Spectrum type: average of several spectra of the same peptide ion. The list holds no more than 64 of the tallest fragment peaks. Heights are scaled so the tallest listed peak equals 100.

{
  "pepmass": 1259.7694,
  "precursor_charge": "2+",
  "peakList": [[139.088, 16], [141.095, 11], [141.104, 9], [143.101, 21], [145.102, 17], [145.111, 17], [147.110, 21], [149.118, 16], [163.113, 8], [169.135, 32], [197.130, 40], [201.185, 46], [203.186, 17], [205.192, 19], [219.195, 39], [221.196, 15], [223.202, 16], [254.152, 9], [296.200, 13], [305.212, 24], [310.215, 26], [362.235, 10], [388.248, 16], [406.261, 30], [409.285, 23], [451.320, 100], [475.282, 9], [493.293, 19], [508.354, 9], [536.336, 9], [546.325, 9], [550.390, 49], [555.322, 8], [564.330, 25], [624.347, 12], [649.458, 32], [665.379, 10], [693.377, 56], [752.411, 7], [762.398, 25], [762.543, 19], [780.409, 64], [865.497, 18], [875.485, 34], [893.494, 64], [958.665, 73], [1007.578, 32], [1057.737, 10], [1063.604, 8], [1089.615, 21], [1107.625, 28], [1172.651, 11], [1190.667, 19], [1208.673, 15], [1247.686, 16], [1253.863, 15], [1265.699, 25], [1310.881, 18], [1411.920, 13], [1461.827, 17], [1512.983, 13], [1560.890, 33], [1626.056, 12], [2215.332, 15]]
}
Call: [iTRAQ8plex]-TSAESILTTGPVVPVIVVK[iTRAQ8plex]
Estimated probability: 99%
Not ruled out: n/a
PTMs: an iTRAQ 8-plex tag on the N-terminus and an iTRAQ 8-plex tag on K19
Matched intensity: 73%
Source protein: KHG/KDPG aldolase (eda, P0A955)
Stretches of unproven order: P11-V12, P14-V15
Peak labels:
- 451.320: y1
- 550.390: y2
- 649.458: y3
- 762.543: y4
- 958.665: y6
- 1057.737: y7
- 1253.863: y9
- 1310.881: y10
- 1411.920: y11
- 1512.983: y12
- 1626.056: y13
- 406.261: b1
- 493.293: b2
- 564.330: b3
- 693.377: b4
- 780.409: b5
- 893.494: b6
- 1107.625: b8
- 1208.673: b9
- 1265.699: b10
- 1461.827: b12
- 1560.890: b13
- 475.282: b2-H2O
- 546.325: b3-H2O
- 762.398: b5-H2O
- 875.485: b6-H2O
- 1089.615: b8-H2O
- 1190.667: b9-H2O
- 1247.686: b10-H2O
- 536.336: a3
- 665.379: a4
- 752.411: a5
- 865.497: a6
- 169.135: int(PV-CO)
- 197.130: int(PV)
- 254.152: int(GPV)
- 296.200: int(PVV)
- 310.215: int(PVI)
- 409.285: int(VPVI)
- 508.354: int(PVIVV)
- 305.212: whole tag

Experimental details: The sample under study is from Escherichia coli. The data were collected using HCD fragmentation.